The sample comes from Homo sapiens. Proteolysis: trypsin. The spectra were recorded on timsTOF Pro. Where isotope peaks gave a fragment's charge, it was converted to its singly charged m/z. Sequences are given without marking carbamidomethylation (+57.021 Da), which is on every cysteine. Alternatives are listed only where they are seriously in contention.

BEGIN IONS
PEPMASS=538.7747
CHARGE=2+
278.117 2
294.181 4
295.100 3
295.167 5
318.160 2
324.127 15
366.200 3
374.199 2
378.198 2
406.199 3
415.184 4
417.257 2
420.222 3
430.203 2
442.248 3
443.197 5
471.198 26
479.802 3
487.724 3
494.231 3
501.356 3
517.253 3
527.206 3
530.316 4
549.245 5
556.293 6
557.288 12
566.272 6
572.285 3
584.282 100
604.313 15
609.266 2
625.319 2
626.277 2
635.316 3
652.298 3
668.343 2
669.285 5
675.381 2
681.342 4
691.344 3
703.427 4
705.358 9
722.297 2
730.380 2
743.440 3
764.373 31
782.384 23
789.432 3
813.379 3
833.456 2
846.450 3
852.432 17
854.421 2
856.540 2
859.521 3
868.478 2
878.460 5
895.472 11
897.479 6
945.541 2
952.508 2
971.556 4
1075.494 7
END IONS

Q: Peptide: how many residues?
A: A total of 9 residues.

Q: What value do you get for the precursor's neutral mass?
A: A neutral mass of 1075.535 Da follows from (m/z − 1.00728) × 2.

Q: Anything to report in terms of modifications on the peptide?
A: Nope.

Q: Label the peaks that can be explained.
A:
- y2 +LY, 295.167
- b3 +GHE, 324.127
- b4 +F, 471.198
- b5 +I, 584.282
- b6 +P, 681.342
- b7 +T, 782.384
- b8 +L, 895.472
- y3-H2O, 378.198
- b5-H2O, 566.272
- b7-H2O, 764.373

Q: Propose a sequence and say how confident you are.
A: GHEFIPTLY
Confidence: firm, 99%